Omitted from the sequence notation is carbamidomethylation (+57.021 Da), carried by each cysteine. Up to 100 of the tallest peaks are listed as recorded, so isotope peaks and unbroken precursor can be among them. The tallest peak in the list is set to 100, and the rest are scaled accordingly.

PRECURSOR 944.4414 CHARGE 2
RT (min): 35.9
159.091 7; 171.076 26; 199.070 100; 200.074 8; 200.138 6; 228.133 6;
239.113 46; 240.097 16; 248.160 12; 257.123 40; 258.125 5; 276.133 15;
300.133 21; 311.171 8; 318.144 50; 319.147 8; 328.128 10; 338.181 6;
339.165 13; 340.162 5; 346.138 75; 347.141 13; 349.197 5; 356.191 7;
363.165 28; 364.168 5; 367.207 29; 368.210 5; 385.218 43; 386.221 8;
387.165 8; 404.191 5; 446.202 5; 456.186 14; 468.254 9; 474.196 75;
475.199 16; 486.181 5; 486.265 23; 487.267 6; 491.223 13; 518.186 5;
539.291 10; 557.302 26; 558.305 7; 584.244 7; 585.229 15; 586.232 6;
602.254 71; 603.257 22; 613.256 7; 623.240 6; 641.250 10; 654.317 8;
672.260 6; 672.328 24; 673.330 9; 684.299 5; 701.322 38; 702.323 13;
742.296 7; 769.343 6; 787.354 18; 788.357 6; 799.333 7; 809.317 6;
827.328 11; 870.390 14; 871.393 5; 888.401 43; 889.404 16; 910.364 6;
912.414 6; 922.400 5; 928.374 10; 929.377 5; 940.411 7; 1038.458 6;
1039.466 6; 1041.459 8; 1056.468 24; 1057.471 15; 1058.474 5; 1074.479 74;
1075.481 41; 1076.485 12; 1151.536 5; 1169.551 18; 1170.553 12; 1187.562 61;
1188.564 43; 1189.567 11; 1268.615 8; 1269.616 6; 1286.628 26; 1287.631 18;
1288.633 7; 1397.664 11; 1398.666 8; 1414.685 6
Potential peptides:
1. (+26.02)-DGFQQVIWTDDATHTK [good]
Modifications: an acetaldehyde adduct on the N-terminus
Error: -6.2 ppm
Source protein: Branched-chain-amino-acid aminotransferase (Fjoh_4770, A5FAK5)
Protein's organism: Flavobacterium johnsoniae
Precursor neutral mass: 1886.868 Da
Fragment annotation: 159.09: W immonium, 171.08: a2, 199.07: b2, 200.07: b2 M+1, 200.14: internal QV-28, 228.13: internal QV, 239.11: internal TH, 248.16: y2, 257.12: internal QQ, 258.13: internal QQ M+1, 276.13: internal FQ, 318.14: a3, 319.15: a3 M+1, 328.13: b3-18, 340.16: internal THT, 346.14: b3, 347.14: b3 M+1, 356.19: internal QQV, 367.21: y3-18, 368.21: y3-18 M+1, 385.22: y3, 386.22: y3 M+1, 404.19: internal FQQ, 446.20: a4, 456.19: b4-18, 468.25: y4-18, 474.20: b4, 475.20: b4 M+1, 486.27: y4, 487.27: y4 M+1, 518.19: internal WTDD, 539.29: y5-18, 557.30: y5, 558.31: y5 M+1, 584.24: b5-18, 585.23: b5-17, 586.23: b5-17 M+1, 602.25: b5, 603.26: b5 M+1, 654.32: y6-18, 672.33: y6, 673.33: a6, 684.30: b6-17, 701.32: b6, 702.32: b6 M+1, 769.34: y7-18, 787.35: y7, 788.36: y7 M+1, 870.39: y8-18, 871.39: y8-18 M+1, 888.40: y8, 889.40: y8 M+1, 1056.47: y9-18, 1057.47: y9-18 M+1, 1058.47: y9-18 M+2, 1074.48: y9, 1075.48: y9 M+1, 1076.49: y9 M+2, 1169.55: y10-18, 1170.55: y10-18 M+1, 1187.56: y10, 1188.56: y10 M+1, 1189.57: y10 M+2, 1268.62: y11-18, 1269.62: y11-18 M+1, 1286.63: y11, 1287.63: y11 M+1, 1288.63: y11 M+2, 1397.66: y12-17, 1398.67: y12-17 M+1, 1414.69: y12

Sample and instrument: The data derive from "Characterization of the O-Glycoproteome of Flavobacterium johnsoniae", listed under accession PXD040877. In terms of species, the sample is from Flavobacterium johnsoniae UW101. Recorded for this sample: strain: UW101; material: soluble fraction; extract: SDS-PAGE gel bands, trypsin digest. The protease used was trypsin. Source instrument: Orbitrap Fusion Lumos.